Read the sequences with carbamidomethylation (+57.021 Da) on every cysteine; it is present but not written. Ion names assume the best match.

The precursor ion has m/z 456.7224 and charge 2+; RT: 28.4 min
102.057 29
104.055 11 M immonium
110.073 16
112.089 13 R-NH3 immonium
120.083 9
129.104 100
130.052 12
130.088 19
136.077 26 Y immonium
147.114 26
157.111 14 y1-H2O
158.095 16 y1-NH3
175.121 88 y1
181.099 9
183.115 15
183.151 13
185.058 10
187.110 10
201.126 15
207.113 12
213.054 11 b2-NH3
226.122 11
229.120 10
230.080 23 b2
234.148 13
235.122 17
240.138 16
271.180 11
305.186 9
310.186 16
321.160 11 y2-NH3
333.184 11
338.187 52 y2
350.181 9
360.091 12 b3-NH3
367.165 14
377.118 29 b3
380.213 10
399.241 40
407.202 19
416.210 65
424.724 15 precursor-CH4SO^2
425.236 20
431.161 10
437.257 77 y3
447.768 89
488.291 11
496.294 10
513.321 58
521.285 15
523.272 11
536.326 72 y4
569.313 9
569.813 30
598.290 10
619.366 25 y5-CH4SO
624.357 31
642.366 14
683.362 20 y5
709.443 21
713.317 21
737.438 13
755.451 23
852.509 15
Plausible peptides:
- DNM[Oxidation]VVYR (confidence 0.99)
Modifications: oxidation on M3; Chemical formula: C38H61N11O13S; Theoretical neutral mass: 911.4171 Da; Precursor error: +14.4 ppm; Bonds covered: 5 of 6
Probably co-isolated: RIEPQIR/2 at m/z 456.28, with b3 = 399.241, b4 = 496.294, y4 = 513.321, b5 = 624.357, y5 = 642.366, b6 = 737.438, y6 = 755.451

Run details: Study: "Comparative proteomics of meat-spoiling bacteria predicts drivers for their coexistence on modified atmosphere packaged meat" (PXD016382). Recorded for this sample: material: bacterial cells; medium: meat simulation medium; time: exponential growth phase. Proteins were digested with trypsin. Instrument: Q Exactive HF-X; fragmentation: HCD.